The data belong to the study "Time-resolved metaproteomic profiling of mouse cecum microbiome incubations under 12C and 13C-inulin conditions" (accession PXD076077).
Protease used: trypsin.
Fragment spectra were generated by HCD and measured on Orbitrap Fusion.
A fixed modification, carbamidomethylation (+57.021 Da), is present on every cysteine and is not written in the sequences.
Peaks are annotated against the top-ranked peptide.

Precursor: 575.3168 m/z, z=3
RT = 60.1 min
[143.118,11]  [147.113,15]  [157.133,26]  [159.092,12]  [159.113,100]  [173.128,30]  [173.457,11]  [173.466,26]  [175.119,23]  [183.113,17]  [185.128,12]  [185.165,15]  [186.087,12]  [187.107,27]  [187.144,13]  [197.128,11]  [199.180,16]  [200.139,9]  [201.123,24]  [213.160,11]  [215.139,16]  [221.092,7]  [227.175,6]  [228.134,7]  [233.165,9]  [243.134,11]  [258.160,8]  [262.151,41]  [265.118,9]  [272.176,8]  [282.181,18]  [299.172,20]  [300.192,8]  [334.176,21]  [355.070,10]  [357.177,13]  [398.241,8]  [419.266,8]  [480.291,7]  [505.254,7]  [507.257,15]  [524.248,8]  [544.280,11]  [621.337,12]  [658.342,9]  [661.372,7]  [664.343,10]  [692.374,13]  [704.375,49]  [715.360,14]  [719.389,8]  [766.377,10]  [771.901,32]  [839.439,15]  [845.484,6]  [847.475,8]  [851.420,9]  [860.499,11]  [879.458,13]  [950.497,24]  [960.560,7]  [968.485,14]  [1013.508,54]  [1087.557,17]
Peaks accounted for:
147.113	y1 +K
1013.508	y9
507.257	y9^2+
201.123	b2 +VT
300.192	b3 +V
704.375	y13-NH3^2+
183.113	b2-H2O
282.181	b3-H2O
173.128	a2
299.172	int. LGQ
357.177	int. ADGL
398.241	int. VLGQ
Candidates:
1) VTVLGQIPEADGLFHK (confidence 90%)
Modifications: none | Measured neutral mass: 1722.929 Da | Order taken from the database: V1-T2, L4-I7, P8-H15